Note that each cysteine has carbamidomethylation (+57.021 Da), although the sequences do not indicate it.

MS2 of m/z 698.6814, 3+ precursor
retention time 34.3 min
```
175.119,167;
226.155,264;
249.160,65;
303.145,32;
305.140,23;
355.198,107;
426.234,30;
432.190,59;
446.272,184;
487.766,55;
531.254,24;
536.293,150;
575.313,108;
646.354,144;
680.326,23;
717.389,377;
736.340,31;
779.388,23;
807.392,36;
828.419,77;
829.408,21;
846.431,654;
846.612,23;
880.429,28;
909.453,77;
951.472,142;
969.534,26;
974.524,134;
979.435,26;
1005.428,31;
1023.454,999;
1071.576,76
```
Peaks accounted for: 1023.454 is b9 | 846.431 is y8 | 717.389 is y7 | 226.155 is int. PK | 446.272 is y4 | 175.119 is y1 | 536.293 is y10++ | 646.354 is y6 | 974.524 is y9 | 575.313 is y5 | 355.198 is int. PKE | 828.419 is y8-H2O | 1071.576 is y10 | 432.190 is b3-NH3 | 487.766 is y9++ | 303.145 is b2-NH3 | 736.340 is b6 | 426.234 is int. PKEA | 531.254 is b4-NH3 | 680.326 is b12-H2O++ | 829.408 is y8-NH3
Sequences that fit:
- YREVMGATDPKEAAEGTIR 99%
Mods: none
Theoretical neutral mass: 2093.0212 Da
Precursor mass error: +0.6 ppm
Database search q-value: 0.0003
Source protein: Nucleoside diphosphate kinase (ndk, A0A1I7NQA4)
Stretches of unproven order: Y1-G6, A7-D9, G16-I18

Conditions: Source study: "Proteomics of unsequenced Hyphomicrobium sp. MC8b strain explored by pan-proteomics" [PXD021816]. In terms of species, the sample is from Hyphomicrobium sp. MC8b. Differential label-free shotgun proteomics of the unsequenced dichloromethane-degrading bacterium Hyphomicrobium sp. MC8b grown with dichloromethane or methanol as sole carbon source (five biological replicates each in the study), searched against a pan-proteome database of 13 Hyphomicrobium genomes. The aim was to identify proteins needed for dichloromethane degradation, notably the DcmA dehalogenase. Recorded for this sample: strain: MC8b; material: cells; medium: mineral minimal medium; time: exponential phase; genome: PRJEB40967. Digest: trypsin. Instrument | Q Exactive HF.